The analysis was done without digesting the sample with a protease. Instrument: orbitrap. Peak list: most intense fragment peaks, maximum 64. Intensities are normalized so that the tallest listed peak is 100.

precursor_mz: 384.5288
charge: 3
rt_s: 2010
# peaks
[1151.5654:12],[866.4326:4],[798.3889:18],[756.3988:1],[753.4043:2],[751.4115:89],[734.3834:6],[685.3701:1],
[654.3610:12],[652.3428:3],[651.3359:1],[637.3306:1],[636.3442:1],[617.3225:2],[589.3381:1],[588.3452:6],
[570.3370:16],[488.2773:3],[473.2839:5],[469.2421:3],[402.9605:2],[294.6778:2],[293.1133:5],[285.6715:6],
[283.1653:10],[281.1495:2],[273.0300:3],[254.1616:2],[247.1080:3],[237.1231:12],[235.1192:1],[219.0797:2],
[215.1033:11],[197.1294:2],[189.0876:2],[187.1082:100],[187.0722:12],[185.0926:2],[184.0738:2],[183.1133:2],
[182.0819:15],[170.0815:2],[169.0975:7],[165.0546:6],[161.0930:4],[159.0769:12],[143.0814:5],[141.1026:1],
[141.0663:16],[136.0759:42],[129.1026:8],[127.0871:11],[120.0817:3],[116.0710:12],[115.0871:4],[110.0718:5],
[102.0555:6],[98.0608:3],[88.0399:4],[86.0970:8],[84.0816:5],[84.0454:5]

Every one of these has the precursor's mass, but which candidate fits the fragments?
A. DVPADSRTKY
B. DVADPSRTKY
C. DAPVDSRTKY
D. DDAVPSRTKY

Answer: B
Matched b and y ions by option: 4 for A, 6 for B, 3 for C and 3 for D.

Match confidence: 99%
Peaks accounted for: 182.08 y1, 654.36 y5, 751.41 y6, 866.43 y7, 469.24 y8++, 215.10 b2, 636.34 y5-H2O, 637.33 y5-NH3, 734.38 y6-NH3, 88.04 a1, 187.11 a2, 1151.57 p, 159.08 int AD-CO, 185.09 int PS, 187.07 int AD, 473.28 int SRTK, 570.34 int PSRTK, 84.08 imm K-NH3, 136.08 imm Y